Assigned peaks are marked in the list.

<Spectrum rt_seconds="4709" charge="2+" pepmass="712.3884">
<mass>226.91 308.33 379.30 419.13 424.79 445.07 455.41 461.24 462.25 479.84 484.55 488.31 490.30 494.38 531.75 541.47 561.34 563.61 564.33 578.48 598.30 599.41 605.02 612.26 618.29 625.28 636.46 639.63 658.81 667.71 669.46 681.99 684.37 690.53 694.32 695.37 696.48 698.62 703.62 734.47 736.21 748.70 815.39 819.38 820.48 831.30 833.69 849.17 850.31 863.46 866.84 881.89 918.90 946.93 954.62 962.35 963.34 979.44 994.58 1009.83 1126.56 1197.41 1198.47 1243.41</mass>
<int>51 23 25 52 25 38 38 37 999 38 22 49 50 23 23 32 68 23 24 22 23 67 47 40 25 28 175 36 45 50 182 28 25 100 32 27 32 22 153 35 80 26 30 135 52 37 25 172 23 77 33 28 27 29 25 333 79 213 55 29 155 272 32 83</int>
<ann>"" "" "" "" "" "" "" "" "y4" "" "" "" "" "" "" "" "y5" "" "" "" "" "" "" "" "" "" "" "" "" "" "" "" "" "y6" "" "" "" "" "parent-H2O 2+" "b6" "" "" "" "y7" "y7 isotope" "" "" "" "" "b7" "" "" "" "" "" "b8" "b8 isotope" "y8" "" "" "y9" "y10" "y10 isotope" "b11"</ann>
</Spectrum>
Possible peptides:
1. LIAFC[+57.0215]EEVPALR[+6.0201]: 99%
Calculated mass: 1422.7637 Da; Error: -1.0 ppm; Source protein: Interferon-activable protein 204 (Ifi204, P0DOV2); Position in protein: 65-76; Neutral mass: 1422.762 Da; Residues the ladder does not order: P9-L11

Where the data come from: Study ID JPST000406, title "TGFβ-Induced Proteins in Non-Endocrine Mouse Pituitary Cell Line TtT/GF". The sample under study is from Mus musculus. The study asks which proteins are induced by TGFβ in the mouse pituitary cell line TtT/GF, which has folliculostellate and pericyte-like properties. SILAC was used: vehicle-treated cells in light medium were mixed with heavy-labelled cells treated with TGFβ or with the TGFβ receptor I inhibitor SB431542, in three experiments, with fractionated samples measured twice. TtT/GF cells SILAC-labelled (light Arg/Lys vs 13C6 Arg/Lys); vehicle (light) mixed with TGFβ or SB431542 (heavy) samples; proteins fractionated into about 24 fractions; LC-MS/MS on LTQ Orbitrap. Protein cleavage by trypsin. The mass spectrometer was LTQ Orbitrap. Expect fragment mass errors of up to 0.5 m/z.